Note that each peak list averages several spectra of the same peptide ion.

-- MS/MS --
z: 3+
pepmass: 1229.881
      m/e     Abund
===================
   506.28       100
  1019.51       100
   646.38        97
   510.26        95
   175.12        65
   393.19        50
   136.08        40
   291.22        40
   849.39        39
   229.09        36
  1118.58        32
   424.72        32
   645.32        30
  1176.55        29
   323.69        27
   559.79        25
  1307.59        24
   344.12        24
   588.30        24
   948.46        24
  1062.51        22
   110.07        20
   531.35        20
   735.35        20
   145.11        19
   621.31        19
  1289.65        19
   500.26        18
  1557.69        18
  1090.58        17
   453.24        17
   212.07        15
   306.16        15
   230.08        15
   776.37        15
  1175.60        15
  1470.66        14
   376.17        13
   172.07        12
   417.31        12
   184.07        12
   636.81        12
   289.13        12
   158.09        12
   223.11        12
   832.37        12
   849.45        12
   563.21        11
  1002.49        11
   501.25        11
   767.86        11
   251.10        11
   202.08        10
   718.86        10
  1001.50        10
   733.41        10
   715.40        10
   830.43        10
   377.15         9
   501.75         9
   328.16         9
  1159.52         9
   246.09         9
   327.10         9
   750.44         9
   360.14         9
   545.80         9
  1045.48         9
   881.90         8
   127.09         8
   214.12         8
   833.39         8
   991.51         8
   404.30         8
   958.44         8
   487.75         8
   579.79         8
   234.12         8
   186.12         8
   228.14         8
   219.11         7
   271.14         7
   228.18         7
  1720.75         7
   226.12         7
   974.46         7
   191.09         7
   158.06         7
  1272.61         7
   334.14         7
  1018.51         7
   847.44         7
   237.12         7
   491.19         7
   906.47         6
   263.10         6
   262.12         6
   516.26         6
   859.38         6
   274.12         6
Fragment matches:
175.12  y1
306.16  y2
393.19  y3
506.28  y4
621.31  y5
735.35  y6
849.39  y7
948.46  y8
1062.51  y9
1176.55  y10
1307.59  y11
1470.66  y12
1557.69  y13
1720.75  y14
417.31  b1
531.35  b2
646.38  b3
323.69  b3++
733.41  b4
424.72  b5++
453.24  b6++
1019.51  b7
510.26  b7++
1118.58  b8
559.79  b8++
1175.60  b9
588.30  b9++
1289.65  b10
645.32  b10++
718.86  b11++
776.37  b12++
833.39  b13++
158.09  y1-NH3
289.13  y2-NH3
376.17  y3-NH3
832.37  y7-NH3
1045.48  y9-NH3
1159.52  y10-NH3
715.40  b4-H2O
830.43  b5-H2O
1001.50  b7-H2O
1002.49  b7-NH3
501.25  b7-H2O++
501.75  b7-NH3++
579.79  b9-NH3++
1272.61  b10-NH3
636.81  b10-NH3++
767.86  b12-NH3++
881.90  b14-NH3++
991.51  a7
1090.58  a8
172.07  GN internal
184.07  NS-H2O internal
186.12  NV-CO internal
202.08  NS internal
214.12  NV internal
223.11  YS-CO internal
229.09  NN internal
230.08  ND internal
234.12  NF-CO internal
246.09  MN internal
251.10  YS internal
262.12  NF internal
263.10  FD internal
271.14  GNV internal
328.16  NNV internal
344.12  DNN internal
360.14  MNN internal
377.15  NFD internal
491.19  NFDN internal
136.08  imm. Y
145.11  cleaved tag
Interpretation: (itraq4)-K(itraq4)NDSDGNVGNFDNNSTYSYMNNVNNDISMR (confident)
Modified residues: an iTRAQ 4-plex tag on the N-terminus and an iTRAQ 4-plex tag on K1; Formula: C145[13C]6H231N45[15N]2O57S2; Bonds covered: 27 of 29; Source protein: Protein DOP1 homolog PFC0245c (PFC0245c, O97239); Location: 2320-2349

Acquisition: The sample analysed here came from Plasmodium falciparum. Fragmentation mode: HCD.